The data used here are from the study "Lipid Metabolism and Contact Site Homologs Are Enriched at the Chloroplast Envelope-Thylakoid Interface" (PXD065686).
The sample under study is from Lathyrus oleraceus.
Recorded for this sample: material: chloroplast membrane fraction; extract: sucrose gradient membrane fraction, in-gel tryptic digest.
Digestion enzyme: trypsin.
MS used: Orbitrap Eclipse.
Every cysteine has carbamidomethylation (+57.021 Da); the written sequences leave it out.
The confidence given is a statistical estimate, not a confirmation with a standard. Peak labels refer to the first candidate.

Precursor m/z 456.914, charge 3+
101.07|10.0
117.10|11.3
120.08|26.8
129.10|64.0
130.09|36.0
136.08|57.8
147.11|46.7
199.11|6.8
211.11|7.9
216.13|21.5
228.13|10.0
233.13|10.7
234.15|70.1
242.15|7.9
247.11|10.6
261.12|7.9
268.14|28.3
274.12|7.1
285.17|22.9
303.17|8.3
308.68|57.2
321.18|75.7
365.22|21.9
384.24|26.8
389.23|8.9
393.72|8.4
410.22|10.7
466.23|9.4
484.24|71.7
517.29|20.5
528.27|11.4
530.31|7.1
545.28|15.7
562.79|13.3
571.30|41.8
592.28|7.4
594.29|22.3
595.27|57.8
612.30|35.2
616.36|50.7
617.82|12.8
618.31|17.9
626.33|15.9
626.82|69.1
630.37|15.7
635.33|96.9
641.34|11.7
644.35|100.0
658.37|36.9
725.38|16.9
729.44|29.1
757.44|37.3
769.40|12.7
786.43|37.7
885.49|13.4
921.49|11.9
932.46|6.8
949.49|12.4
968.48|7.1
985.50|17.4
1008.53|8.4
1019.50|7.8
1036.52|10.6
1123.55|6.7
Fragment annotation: y1 = 147.11, y2 = 234.15, y3 = 321.18, y4 = 484.24, y5 = 612.30, y6 = 725.38, y8 = 985.50, y9^2 = 571.30, y10^2 = 635.33, b2 = 228.13, b3 = 384.24, b5 = 644.35, b6 = 757.44, b7 = 885.49, y1-H2O = 129.10, y1-NH3 = 130.09, y2-H2O = 216.13, y3-H2O = 303.17, y4-H2O = 466.23, y5-H2O = 594.29, y5-NH3 = 595.27, y9-NH3^2 = 562.79, y10-H2O^2 = 626.33, y10-NH3^2 = 626.82, b2-NH3 = 211.11, a5 = 616.36, a6 = 729.44, internal-PY-CO = 233.13, internal-LQ = 242.15, internal-PY = 261.12, internal-QR = 285.17, internal-RPYL = 530.31, internal-QRPY = 545.28, immonium Q = 101.07, immonium Y = 136.08
Sequence: VQRPYLQYSSK, confident
Intensity explained: 73%
Bonds covered: 9 of 10
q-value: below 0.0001
Measured neutral mass: 1367.720 Da